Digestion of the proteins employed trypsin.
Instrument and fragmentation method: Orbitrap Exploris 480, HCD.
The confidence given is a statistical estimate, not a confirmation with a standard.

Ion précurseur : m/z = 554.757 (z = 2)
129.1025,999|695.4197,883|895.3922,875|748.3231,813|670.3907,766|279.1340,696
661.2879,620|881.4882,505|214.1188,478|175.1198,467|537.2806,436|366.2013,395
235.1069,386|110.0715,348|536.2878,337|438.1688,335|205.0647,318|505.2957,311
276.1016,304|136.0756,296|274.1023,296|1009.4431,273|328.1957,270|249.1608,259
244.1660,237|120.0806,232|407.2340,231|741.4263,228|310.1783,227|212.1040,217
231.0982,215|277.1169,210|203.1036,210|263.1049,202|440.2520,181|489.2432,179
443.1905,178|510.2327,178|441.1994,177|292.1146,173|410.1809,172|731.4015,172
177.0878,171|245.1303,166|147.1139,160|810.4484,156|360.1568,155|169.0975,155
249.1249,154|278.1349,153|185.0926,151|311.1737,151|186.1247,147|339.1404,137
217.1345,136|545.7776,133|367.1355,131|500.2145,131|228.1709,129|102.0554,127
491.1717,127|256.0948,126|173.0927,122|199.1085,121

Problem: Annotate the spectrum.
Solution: 175.1198 (y1 +R), 489.2432 (y4 +QEG), 661.2879 (y6 +GD), 895.3922 (y8 +FS), 1009.4431 (y9 +N), 214.1188 (b2 +VN), 748.3231 (b7), 186.1247 (a2), 102.0554 (immonium E), 120.0806 (immonium F)

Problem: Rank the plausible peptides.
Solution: VNFSGDQEGR, probability 99%

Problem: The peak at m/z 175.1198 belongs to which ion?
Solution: m/z 175.1198 is due to y1, that is, the last residue (R), charge 1+.

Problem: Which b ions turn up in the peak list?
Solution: b2 and b7.

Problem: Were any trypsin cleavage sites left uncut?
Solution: None were missed.